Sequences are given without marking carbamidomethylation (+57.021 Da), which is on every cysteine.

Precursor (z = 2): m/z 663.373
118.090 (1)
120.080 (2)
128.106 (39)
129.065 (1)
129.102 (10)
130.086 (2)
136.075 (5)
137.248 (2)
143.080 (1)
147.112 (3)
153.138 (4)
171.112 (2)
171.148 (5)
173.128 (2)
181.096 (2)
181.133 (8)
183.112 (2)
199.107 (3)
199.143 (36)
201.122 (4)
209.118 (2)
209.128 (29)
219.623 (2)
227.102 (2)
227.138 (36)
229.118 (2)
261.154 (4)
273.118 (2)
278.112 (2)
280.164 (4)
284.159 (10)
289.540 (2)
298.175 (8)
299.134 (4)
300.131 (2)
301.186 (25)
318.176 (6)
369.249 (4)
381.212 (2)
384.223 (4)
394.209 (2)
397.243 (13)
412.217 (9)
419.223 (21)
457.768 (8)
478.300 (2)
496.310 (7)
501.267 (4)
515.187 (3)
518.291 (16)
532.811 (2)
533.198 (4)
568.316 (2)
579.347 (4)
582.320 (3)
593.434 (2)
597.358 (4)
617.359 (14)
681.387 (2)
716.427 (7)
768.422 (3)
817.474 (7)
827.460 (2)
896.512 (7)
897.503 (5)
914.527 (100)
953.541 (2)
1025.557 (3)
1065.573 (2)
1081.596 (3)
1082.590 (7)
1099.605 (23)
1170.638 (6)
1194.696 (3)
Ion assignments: 147.11 y1, 261.15 y2, 318.18 y3, 419.22 y4, 518.29 y5, 617.36 y6, 716.43 y7, 817.47 y8, 914.53 y9, 457.77 y9++, 1099.61 y11, 1170.64 y12, 227.14 b2, 284.16 b3, 412.22 b4, 129.10 y1-H2O, 130.09 y1-NH3, 501.27 y5-NH3, 896.51 y9-H2O, 897.50 y9-NH3, 1025.56 y10-NH3, 1081.60 y11-H2O, 209.13 b2-H2O, 394.21 b4-H2O, 128.11 a1, 199.14 a2, 384.22 a4, 129.07 internal AG, 171.11 internal PT-CO, 173.13 internal TV-CO, 181.10 internal PT-H2O, 183.11 internal TV-H2O, 199.11 internal PT, 201.12 internal TV, 273.12 internal TGN, 280.16 internal PTV-H2O, 298.18 internal PTV, 397.24 internal PTVV, 496.31 internal PTVVV, 597.36 internal PTVVVT
Candidates: {"[+42.0106]-IAGQPTVVVTGNK": "75%", "something else": "25%"}

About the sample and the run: This one is from Flavobacterium johnsoniae UW101. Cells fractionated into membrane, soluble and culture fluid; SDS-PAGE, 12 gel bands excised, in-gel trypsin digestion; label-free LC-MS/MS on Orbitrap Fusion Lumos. Conditions of this sample: strain: UW101; extract: SDS-PAGE gel bands, trypsin digest. The protein sample was treated with trypsin for digestion. Recorded on Orbitrap Fusion Lumos.